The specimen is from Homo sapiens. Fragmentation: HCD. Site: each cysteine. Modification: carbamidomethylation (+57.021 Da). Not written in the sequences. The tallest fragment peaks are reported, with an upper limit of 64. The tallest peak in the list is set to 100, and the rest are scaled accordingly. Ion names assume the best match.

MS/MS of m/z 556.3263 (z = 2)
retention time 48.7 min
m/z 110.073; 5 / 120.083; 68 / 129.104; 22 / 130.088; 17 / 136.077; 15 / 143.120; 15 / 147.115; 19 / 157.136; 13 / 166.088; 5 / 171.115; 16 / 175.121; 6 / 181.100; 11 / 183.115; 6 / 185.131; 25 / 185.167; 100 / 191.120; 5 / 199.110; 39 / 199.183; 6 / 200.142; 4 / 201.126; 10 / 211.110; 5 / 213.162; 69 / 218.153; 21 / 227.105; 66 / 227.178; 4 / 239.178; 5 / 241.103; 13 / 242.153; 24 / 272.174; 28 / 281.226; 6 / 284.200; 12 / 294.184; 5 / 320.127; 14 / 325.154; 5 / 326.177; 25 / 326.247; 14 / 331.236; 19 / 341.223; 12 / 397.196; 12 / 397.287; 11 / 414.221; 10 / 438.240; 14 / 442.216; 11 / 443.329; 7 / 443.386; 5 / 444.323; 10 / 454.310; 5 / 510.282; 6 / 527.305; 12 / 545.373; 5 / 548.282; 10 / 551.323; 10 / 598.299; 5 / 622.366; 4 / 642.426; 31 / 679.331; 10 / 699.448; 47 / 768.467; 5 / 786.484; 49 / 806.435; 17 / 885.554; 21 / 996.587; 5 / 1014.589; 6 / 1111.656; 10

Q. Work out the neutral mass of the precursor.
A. A neutral mass of 1110.638 Da follows from (m/z − 1.00728) × 2.

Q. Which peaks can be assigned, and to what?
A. [(129.104, "y1-H2O"), (130.088, "y1-NH3"), (147.115, "y1"), (199.110, "a2"), (200.142, "y2-H2O"), (201.126, "y2-NH3"), (218.153, "y2"), (227.105, "b2"), (326.177, "b3"), (331.236, "y3"), (341.223, "y7-H2O++"), (444.323, "y4"), (545.373, "y5"), (642.426, "y6"), (699.448, "y7"), (768.467, "y8-H2O"), (786.484, "y8"), (885.554, "y9"), (996.587, "y10-H2O"), (1014.589, "y10"), (1111.656, "precursor")]

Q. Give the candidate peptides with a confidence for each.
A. PEVSGPTLLAK [very strong, 99%]

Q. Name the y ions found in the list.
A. y1, y2, y3, y4, y5, y6, y7, y8, y9 and y10.

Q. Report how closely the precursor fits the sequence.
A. Error +8.6 ppm vs. calculated m/z 556.3215.

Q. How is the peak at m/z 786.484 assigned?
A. Peak at m/z 786.484, assigned y8: the last 8 residues (SGPTLLAK), charge 1+.

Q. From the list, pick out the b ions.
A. b2 and b3.